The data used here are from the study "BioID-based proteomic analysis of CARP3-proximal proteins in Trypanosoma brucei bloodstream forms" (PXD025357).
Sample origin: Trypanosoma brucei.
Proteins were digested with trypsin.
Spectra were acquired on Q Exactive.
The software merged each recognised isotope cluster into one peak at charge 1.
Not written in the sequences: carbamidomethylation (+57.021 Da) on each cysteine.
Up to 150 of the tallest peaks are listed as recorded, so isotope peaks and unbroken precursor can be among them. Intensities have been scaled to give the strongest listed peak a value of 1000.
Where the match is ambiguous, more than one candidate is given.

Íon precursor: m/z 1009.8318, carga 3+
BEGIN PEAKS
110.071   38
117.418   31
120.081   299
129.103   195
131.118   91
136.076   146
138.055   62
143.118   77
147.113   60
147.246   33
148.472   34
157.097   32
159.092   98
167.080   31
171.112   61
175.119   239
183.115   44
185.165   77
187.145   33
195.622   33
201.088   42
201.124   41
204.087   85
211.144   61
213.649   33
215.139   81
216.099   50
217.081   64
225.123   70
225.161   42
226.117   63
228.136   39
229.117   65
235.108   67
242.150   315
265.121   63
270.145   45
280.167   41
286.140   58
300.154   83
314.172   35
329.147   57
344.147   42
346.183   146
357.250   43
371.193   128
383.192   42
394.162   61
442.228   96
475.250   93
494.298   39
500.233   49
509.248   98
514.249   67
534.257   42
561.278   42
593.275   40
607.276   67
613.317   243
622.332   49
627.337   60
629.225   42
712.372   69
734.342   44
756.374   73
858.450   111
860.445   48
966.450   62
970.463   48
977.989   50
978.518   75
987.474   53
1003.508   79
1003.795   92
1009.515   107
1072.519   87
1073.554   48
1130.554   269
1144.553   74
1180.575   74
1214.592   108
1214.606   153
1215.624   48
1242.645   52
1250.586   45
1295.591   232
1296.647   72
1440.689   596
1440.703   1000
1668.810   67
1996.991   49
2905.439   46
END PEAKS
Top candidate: LQEAVEAYAVGIDLDPEGPMAHVLYGNR [highly likely, 90%]
Mods: none
Elemental formula: C134H207N35O43S
Calculated mass: 3026.4808 Da
Precursor mass error: -2.4 ppm
Protein: RNA polymerase II-associated protein 3 (30J2.25, Q585V5)
Protein positions: 91-118
Taxon: Trypanosoma brucei
Ion assignments: 110.071 Imm-H | 136.076 Imm-Y | 175.119 y1 | 225.123 b2-NH3 | 228.136 int(AVG) | 242.150 b2 | 286.140 int(GID) | 300.154 int(EAV) | 329.147 int(QEA) | 344.147 int(DLD) | 346.183 y3 | 371.193 b3 | 442.228 b4 | 509.248 y4 | 622.332 y5 | 858.450 y7 | 1214.606 y11 | 1440.703 y13 | 1668.810 y15